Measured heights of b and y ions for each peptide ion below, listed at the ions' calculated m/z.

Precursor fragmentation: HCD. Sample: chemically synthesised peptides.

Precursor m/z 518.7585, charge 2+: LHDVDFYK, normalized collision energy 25
[
147.113 / 0.10 y1+
251.150 / 0.48 b2+
310.176 / 0.07 y2+
366.177 / 0.08 b3+
457.245 / 0.15 y3+
462.217 / 1.00 y7++
465.246 / 0.02 b4+
572.271 / 0.04 y4+
580.273 / 0.11 b5+
671.340 / 0.10 y5+
727.341 / 0.10 b6+
786.367 / 0.80 y6+
890.404 / 0.09 b7+
923.426 / 0.06 y7+
]

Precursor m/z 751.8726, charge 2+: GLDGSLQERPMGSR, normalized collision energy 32
[
171.113 / 0.19 b2+
175.119 / 0.52 y1+
262.151 / 0.03 y2+
319.172 / 0.13 y3+
416.708 / 0.78 y7++
547.266 / 1.00 y5+
609.306 / 0.12 y11++
666.820 / 0.36 y12++
671.336 / 0.05 b7+
703.367 / 0.29 y6+
723.362 / 0.06 y13++
800.378 / 0.03 b8+
832.409 / 0.19 y7+
956.480 / 0.34 b9+
1184.573 / 0.10 b11+
1241.594 / 0.05 b12+
1328.626 / 0.20 b13+
]

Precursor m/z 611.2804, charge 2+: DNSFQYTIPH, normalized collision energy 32
[
156.077 / 0.26 y1+
230.077 / 0.27 b2+
253.130 / 1.00 y2+
317.109 / 0.13 b3+
366.214 / 0.09 y3+
464.178 / 0.02 b4+
467.261 / 0.06 y4+
630.325 / 0.14 y5+
758.383 / 0.07 y6+
905.452 / 0.04 y7+
992.484 / 0.03 y8+
]

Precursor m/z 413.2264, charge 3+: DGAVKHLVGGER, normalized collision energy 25
[
173.056 / 0.14 b2+
175.119 / 0.06 y1+
244.093 / 0.12 b3+
259.140 / 0.04 y5++
304.661 / 0.08 b6++
315.682 / 0.04 y6++
343.161 / 0.04 b4+
361.203 / 0.16 b7++
384.212 / 0.16 y7++
410.737 / 0.09 b8++
418.204 / 1.00 y4+
439.248 / 0.01 b9++
448.259 / 0.14 y8++
471.256 / 0.01 b5+
497.793 / 0.20 y9++
517.273 / 0.47 y5+
533.312 / 0.16 y10++
561.823 / 0.10 y11++
608.315 / 0.16 b6+
630.357 / 0.09 y6+
721.399 / 0.10 b7+
767.416 / 0.06 y7+
]

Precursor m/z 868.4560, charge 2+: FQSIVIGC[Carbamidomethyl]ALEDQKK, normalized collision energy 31
[
147.113 / 0.07 y1+
276.134 / 0.56 b2+
363.166 / 0.28 b3+
403.266 / 0.13 y3+
476.250 / 0.10 b4+
518.293 / 0.18 y4+
575.319 / 0.08 b5+
630.834 / 0.06 y11++
647.336 / 0.12 y5+
730.893 / 0.10 y13++
831.457 / 0.09 y7+
991.488 / 0.16 y8+
1048.509 / 1.00 y9+
1161.593 / 0.79 y10+
1260.662 / 0.53 y11+
1373.746 / 0.11 y12+
1460.778 / 0.41 y13+
]

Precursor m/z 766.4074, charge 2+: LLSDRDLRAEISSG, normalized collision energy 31
[
163.071 / 0.08 y2+
227.175 / 0.13 b2+
250.103 / 0.09 y3+
485.277 / 0.16 b8++
520.796 / 0.05 b9++
552.294 / 1.00 y10++
585.317 / 0.32 b10++
609.807 / 0.05 y11++
641.859 / 0.08 b11++
653.323 / 0.06 y12++
685.375 / 0.09 b12++
700.362 / 0.81 b6+
709.865 / 0.05 y13++
728.891 / 0.14 b13++
832.452 / 0.77 y8+
947.479 / 0.10 y9+
]

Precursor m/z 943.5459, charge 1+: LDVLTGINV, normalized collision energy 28
[
229.118 / 0.08 b2+
232.129 / 0.37 y2+
328.187 / 0.66 b3+
345.213 / 0.07 y3+
402.235 / 0.04 y4+
441.271 / 0.19 b4+
503.282 / 0.39 y5+
542.318 / 0.31 b5+
599.340 / 1.00 b6+
616.366 / 0.17 y6+
712.424 / 0.49 b7+
715.435 / 0.04 y7+
826.467 / 0.14 b8+
]

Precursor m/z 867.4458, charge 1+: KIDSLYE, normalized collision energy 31
[
148.060 / 0.26 y1+
242.186 / 0.11 b2+
311.124 / 0.47 y2+
357.213 / 0.66 b3+
444.245 / 0.25 b4+
557.329 / 1.00 b5+
720.393 / 0.79 b6+
]